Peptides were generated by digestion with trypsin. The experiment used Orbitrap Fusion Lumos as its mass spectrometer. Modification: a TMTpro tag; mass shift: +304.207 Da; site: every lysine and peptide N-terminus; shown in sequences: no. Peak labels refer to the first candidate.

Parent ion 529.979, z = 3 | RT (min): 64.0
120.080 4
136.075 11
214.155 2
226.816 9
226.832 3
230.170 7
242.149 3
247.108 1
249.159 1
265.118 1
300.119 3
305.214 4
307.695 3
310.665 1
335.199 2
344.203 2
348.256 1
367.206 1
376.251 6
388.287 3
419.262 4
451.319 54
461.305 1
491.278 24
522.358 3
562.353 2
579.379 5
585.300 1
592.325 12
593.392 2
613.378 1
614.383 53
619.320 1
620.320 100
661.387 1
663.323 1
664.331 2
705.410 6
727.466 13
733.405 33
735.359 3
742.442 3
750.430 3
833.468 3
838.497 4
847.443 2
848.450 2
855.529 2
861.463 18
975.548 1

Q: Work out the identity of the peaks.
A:
451.319 y1 +K
614.383 y2 +Y
307.695 y2++
727.466 y3 +I
855.529 y4 +Q
376.251 b1 +A
491.278 b2 +D
620.320 b3 +E
733.405 b4 +I
861.463 b5 +Q
838.497 y4-NH3
348.256 a1
592.325 a3
705.410 a4
833.468 a5
214.155 IQ-CO internal
242.149 IQ internal
136.075 Imm-Y
305.214 cleaved tag

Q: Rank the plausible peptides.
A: ADEIQIYK 0.99